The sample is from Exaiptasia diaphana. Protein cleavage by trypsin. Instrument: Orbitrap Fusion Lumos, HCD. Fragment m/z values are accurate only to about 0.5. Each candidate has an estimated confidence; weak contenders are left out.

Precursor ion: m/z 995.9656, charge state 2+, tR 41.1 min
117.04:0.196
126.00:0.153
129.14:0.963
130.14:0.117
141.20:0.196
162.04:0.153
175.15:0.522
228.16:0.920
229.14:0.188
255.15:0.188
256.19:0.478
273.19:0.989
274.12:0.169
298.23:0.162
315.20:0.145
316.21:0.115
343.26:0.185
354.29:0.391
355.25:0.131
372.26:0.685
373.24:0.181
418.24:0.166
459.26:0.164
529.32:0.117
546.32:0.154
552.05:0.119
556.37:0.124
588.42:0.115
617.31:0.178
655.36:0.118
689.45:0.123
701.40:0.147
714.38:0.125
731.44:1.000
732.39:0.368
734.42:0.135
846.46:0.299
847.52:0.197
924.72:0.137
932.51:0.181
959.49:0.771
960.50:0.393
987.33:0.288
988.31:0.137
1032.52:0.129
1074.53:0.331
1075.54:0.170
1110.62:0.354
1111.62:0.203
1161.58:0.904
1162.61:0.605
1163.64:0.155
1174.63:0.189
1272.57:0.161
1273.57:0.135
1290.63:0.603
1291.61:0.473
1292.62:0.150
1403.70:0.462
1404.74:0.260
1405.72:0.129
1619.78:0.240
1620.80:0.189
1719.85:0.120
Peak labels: 117.04 -> a1+ | 175.15 -> y1+ | 255.15 -> b2-H2O+ | 256.19 -> b2-NH3+ | 273.19 -> b2+ | 354.29 -> b3-H2O+ | 372.26 -> b3+ | 373.24 -> b3+ 13C | 418.24 -> y3+ | 459.26 -> b4+ | 529.32 -> y4-NH3+ | 546.32 -> y4+ | 588.42 -> b5+ | 617.31 -> y5+ | 701.40 -> b6+ | 714.38 -> y6-NH3+ | 731.44 -> y6+ | 732.39 -> y6+ 13C | 846.46 -> y7+ | 847.52 -> y7+ 13C | 959.49 -> y8+ | 960.50 -> y8+ 13C | 987.33 -> precursor-H2O++ | 1032.52 -> b9+ | 1074.53 -> y9+ | 1075.54 -> y9+ 13C | 1161.58 -> y10+ | 1162.61 -> y10+ 13C | 1272.57 -> y11-H2O+ | 1290.63 -> y11+ | 1291.61 -> y11+ 13C | 1403.70 -> y12+ | 1404.74 -> y12+ 13C | 1619.78 -> y14+ | 1620.80 -> y14+ 13C
First choice: (cam)-SKVSELESDLDNAQQDR
ID confidence: 0.70